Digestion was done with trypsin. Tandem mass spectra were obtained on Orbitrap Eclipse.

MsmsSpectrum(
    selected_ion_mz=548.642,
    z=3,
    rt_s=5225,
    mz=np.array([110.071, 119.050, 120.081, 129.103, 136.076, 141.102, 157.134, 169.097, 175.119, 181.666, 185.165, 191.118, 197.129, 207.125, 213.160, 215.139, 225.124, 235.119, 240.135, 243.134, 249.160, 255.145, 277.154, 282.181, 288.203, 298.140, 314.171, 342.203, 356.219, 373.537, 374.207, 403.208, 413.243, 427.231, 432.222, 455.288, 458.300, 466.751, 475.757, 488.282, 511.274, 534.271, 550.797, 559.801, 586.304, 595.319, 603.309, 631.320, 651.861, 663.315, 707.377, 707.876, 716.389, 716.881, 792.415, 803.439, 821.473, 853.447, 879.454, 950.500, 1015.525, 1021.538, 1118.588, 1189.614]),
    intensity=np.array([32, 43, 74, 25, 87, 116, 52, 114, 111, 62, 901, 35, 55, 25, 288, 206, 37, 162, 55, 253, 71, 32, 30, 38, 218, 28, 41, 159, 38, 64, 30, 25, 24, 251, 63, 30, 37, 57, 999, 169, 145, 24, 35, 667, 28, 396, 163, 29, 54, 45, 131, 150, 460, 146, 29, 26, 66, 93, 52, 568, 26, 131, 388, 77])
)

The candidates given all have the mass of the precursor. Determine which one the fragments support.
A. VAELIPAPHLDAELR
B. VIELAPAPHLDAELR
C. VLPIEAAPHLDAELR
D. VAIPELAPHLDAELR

Option B: VIELAPAPHLDAELR.

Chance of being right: 99%
Fragment annotation:
immonium H	110.071
int. AP-28	141.102
int. AP	169.097
y1	175.119
a2	185.165
int. PH-28	207.125
b2	213.160
int. IE-28	215.139
int. IE-18	225.124
int. PH	235.119
int. APA	240.135
int. IE	243.134
int. LAP	282.181
y2	288.203
int. ELA	314.171
b3	342.203
int. IEL	356.219
int. PAPH	403.208
y7^2+	427.231
b4	455.288
y8-18^2+	466.751
y8^2+	475.757
y4	488.282
y9^2+	511.274
y10-18^2+	550.797
y10^2+	559.801
y11^2+	595.319
y5	603.309
int. PAPHLD	631.320
y12^2+	651.861
y13-18^2+	707.377
y13-17^2+	707.876
y6	716.389
y7	853.447
y8	950.500
y9	1021.538
y10	1118.588